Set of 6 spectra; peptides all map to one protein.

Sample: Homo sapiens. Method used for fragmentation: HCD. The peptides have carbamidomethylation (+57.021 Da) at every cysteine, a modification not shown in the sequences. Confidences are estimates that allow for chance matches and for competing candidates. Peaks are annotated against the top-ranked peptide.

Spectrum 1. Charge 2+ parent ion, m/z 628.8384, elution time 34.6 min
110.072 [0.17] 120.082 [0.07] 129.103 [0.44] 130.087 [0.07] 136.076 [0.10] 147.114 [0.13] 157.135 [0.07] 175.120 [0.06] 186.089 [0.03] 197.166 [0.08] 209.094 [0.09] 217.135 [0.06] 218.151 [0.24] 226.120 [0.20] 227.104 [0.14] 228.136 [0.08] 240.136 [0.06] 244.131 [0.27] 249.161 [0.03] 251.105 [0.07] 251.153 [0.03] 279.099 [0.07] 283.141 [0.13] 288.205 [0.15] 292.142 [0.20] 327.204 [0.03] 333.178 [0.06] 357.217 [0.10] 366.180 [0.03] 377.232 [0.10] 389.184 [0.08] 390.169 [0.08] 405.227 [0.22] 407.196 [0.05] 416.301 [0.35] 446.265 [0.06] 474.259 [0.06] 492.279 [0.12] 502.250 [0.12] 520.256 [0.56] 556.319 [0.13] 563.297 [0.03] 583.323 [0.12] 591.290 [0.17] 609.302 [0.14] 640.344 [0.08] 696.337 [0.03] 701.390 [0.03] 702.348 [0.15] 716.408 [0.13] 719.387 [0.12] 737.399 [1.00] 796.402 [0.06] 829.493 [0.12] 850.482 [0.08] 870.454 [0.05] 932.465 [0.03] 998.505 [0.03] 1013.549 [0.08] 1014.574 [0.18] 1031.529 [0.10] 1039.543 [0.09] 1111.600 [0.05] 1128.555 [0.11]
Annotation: {"y1 +K": 147.114, "y2 +A": 218.151, "y3 +D": 333.178, "y4 +L": 446.265, "y5 +H": 583.323, "y6 +G": 640.344, "y7 +P": 737.399, "y8 +L": 850.482, "y9 +Y": 1013.549, "b2 +KD": 244.131, "b3 +Y": 407.196, "y1-H2O": 129.103, "y1-NH3": 130.087, "y7-H2O": 719.387, "b2-H2O": 226.120, "b2-NH3": 227.104, "b3-H2O": 389.184, "b3-NH3": 390.169, "int. DY-CO": 251.105, "int. HL": 251.153, "int. DY": 279.099, "int. PGH": 292.142, "int. HLD": 366.180, "int. LPGH": 405.227, "int. PGHLD": 520.256, "int. PGHLDA": 591.290, "immonium H": 110.072, "immonium Y": 136.076}
Rank 1: KDYLPGHLDAK - confident

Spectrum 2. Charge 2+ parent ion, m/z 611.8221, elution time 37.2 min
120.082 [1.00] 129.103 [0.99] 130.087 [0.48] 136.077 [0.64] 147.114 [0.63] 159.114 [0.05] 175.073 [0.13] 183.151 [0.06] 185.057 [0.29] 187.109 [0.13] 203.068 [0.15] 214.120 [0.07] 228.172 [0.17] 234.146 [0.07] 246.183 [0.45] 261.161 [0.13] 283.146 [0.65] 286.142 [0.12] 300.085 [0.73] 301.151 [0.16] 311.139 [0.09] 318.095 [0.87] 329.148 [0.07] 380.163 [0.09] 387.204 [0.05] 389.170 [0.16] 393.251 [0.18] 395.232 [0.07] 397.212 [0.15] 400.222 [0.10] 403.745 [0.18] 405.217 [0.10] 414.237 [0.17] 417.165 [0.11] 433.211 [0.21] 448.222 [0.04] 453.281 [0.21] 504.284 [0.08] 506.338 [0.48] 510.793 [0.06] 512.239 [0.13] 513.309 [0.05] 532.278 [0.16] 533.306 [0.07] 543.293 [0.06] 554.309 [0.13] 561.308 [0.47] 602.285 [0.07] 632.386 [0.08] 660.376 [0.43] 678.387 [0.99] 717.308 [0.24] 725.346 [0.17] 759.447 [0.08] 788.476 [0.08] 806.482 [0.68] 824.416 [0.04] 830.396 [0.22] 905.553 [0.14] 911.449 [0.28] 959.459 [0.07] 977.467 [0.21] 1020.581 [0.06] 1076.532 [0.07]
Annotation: {"y1 +K": 147.114, "y2 +V": 246.183, "y3 +F": 393.251, "y4 +L": 506.338, "y6 +GD": 678.387, "y7 +K": 806.482, "y7^2+": 403.745, "y8 +V": 905.553, "y8^2+": 453.281, "y9 +D": 1020.581, "y9^2+": 510.793, "y10^2+ +S": 554.309, "b2 +DS": 203.068, "b3 +D": 318.095, "b4 +V": 417.165, "b6 +KG": 602.285, "b7 +D": 717.308, "b8 +L": 830.396, "b9 +F": 977.467, "b10 +V": 1076.532, "y1-H2O": 129.103, "y1-NH3": 130.087, "y2-H2O": 228.172, "y6-H2O": 660.376, "y7-H2O": 788.476, "y7-NH3^2+": 395.232, "b2-H2O": 185.057, "b3-H2O": 300.085, "b9-H2O": 959.459, "a2": 175.073, "a4": 389.170, "int. LF": 261.161, "int. GDL": 286.142, "int. KGD": 301.151, "int. DVKG": 400.222, "int. KGDL": 414.237, "int. GDLF": 433.211, "immonium F": 120.082}
Rank 1: DSDVKGDLFVK - confident

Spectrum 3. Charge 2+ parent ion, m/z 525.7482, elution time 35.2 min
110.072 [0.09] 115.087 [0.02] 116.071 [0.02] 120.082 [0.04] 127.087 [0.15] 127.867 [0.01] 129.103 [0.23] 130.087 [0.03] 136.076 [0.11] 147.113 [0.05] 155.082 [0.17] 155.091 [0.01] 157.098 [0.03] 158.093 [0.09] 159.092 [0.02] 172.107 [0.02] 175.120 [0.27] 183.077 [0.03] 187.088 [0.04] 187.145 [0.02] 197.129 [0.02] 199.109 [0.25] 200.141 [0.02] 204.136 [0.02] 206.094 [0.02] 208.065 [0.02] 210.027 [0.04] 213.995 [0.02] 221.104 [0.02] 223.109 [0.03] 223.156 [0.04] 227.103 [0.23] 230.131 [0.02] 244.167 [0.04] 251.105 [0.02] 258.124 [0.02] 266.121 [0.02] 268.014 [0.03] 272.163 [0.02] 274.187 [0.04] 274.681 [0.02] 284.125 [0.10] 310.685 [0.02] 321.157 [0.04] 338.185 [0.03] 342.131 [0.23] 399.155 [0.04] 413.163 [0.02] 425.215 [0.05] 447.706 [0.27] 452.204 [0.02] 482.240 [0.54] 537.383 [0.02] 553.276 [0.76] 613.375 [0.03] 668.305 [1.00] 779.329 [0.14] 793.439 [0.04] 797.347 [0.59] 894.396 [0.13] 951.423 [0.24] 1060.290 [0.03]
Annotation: {"y1 +R": 175.120, "y2 +Y": 338.185, "y3 +S": 425.215, "y4 +G": 482.240, "y5 +A": 553.276, "y6 +D": 668.305, "y7 +E": 797.347, "y8 +P": 894.396, "y8^2+": 447.706, "y9 +G": 951.423, "b2 +VG": 157.098, "y1-NH3": 158.093, "y2-NH3": 321.157, "y7-H2O": 779.329, "a2": 129.103, "int. GP-CO": 127.087, "int. GP": 155.082, "int. PE-CO": 199.109, "int. SY-CO": 223.109, "int. PE": 227.103, "int. SY": 251.105, "int. GPE": 284.125, "int. PED": 342.131, "int. GPED": 399.155, "immonium Y": 136.076}
Rank 1: VGPEDAGSYR - confident

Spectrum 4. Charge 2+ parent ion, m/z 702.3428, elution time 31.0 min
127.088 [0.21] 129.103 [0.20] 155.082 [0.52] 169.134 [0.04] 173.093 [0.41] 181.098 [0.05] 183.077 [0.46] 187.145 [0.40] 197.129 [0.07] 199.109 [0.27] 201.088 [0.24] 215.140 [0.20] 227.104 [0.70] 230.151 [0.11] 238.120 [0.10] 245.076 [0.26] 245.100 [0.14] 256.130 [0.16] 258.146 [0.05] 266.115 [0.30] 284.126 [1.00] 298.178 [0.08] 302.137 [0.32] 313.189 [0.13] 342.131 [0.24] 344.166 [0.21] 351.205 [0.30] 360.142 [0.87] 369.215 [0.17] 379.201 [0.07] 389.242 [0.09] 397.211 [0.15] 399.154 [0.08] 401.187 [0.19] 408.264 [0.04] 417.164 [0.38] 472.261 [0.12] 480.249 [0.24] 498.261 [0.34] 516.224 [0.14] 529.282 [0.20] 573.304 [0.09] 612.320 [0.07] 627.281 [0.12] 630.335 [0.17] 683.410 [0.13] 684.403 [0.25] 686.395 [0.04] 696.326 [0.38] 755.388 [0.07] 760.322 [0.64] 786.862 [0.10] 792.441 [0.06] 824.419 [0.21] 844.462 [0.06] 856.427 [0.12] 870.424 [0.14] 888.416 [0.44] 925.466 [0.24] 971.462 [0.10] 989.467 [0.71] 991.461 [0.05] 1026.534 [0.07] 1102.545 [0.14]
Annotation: {"y3 +PED": 360.142, "y4 +G": 417.164, "y7 +PM[Oxidation]V": 760.322, "y8 +K": 888.416, "y9 +T": 989.467, "y10 +L": 1102.545, "b2 +EA": 201.088, "b3 +T": 302.137, "y2-H2O": 245.076, "y3-H2O": 342.131, "y4-H2O": 399.154, "y7-CH4SO": 696.326, "y8-CH4SO": 824.419, "y9-CH4SO": 925.466, "y9-H2O": 971.462, "b2-H2O": 183.077, "b3-H2O": 284.126, "b4-H2O": 397.211, "b5-H2O": 498.261, "b10-H2O": 1026.534, "a2": 173.093, "int. GP-CO": 127.088, "int. GP": 155.082, "int. TL-CO": 187.145, "int. TL-H2O": 197.129, "int. PE-CO": 199.109, "int. TL": 215.140, "int. PE": 227.104, "int. TK": 230.151, "int. PM[Oxidation]V": 344.166, "int. PM[Oxidation]VG": 401.187, "int. KPM[Oxidation]V": 472.261, "int. PM[Oxidation]VGPE": 627.281}
Rank 1: EATLTKPM[Oxidation]VGPED - confident

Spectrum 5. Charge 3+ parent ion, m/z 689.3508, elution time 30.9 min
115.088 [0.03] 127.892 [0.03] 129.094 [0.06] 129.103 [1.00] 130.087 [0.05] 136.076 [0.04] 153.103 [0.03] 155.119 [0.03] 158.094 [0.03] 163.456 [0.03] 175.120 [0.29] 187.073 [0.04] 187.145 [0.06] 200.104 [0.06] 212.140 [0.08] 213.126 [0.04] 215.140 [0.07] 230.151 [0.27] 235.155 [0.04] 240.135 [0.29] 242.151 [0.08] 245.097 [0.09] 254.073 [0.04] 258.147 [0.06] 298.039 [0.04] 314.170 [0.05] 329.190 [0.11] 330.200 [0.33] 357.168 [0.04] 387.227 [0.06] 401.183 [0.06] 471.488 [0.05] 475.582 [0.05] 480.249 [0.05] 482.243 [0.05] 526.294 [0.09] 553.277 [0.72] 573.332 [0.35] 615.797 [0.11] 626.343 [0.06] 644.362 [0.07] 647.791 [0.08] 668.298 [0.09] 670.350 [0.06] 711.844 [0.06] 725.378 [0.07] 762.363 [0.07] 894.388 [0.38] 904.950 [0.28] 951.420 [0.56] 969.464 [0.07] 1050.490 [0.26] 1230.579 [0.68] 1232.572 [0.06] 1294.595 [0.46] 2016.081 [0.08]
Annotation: {"y1 +R": 175.120, "y4 +GSY": 482.243, "y5 +A": 553.277, "y6 +D": 668.298, "y8 +PE": 894.388, "y9 +G": 951.420, "y10 +V": 1050.490, "y12 +PM[Oxidation]": 1294.595, "y12^2+": 647.791, "y13^2+ +K": 711.844, "y14^2+ +T": 762.363, "y17^2+ +ATL": 904.950, "y18^2+ +E": 969.464, "b2 +KE": 258.147, "b6": 644.362, "y1-NH3": 158.094, "y12-CH4SO": 1230.579, "y12-CH4SO^2+": 615.797, "b2-H2O": 240.135, "b5-NH3": 526.294, "b6-H2O": 626.343, "b6-NH3^2+": 314.170, "a2": 230.151, "int. DA": 187.073, "int. TL-CO": 187.145, "int. TL": 215.140, "int. PM[Oxidation]": 245.097, "int. ATLT": 387.227, "immonium Y": 136.076}
Rank 1: KEATLTKPM[Oxidation]VGPEDAGSYR - confident

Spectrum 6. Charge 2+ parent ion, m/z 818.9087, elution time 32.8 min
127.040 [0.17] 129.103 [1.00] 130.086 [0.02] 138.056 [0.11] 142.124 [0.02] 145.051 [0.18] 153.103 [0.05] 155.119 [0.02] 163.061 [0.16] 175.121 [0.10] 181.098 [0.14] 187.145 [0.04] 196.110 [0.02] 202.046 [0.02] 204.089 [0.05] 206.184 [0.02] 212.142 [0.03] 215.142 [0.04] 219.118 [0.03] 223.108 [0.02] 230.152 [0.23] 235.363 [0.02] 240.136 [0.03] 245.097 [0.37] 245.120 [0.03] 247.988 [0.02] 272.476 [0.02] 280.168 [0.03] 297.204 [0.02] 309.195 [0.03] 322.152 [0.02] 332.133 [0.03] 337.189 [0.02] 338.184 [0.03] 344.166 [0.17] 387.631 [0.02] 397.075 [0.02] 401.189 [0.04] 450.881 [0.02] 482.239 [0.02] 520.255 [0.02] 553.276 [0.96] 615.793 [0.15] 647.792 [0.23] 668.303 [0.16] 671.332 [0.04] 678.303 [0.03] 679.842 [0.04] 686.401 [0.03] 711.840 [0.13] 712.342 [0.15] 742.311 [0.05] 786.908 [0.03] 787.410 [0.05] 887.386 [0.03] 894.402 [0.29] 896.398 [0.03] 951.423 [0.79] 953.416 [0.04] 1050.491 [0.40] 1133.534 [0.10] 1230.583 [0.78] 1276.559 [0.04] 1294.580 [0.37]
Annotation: {"y1 +R": 175.121, "y2 +Y": 338.184, "y4 +GS": 482.239, "y5 +A": 553.276, "y6 +D": 668.303, "y8 +PE": 894.402, "y9 +G": 951.423, "y10 +V": 1050.491, "y12 +PM[Oxidation]": 1294.580, "y12^2+": 647.792, "y13^2+ +K": 711.840, "b2 +LT": 215.142, "b6": 686.401, "y11-CH4SO": 1133.534, "y12-CH4SO": 1230.583, "y12-H2O": 1276.559, "y12-CH4SO^2+": 615.793, "y13-CH4SO^2+": 679.842, "a2": 187.145, "precursor-CH4SO^2+": 786.908, "int. TK-H2O": 212.142, "int. TK": 230.152, "int. PM[Oxidation]": 245.097, "int. PM[Oxidation]V": 344.166, "int. PM[Oxidation]VG": 401.189, "y13^2+ M+1": 712.342, "precursor-CH4SO^2+ M+1": 787.410}
Rank 1: LTKPM[Oxidation]VGPEDAGSYR - confident

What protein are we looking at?
Izumo sperm-egg fusion protein 1 (IZUMO1, Q8IYV9).

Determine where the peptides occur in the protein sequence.
KDYLPGHLDAK (38-48), DSDVKGDLFVK (99-109), KEATLTKPMVGPEDAGSYR (214-232), EATLTKPMVGPED (215-227), LTKPMVGPEDAGSYR (218-232), VGPEDAGSYR (223-232).

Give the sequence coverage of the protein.
41 of 350 residues (12%).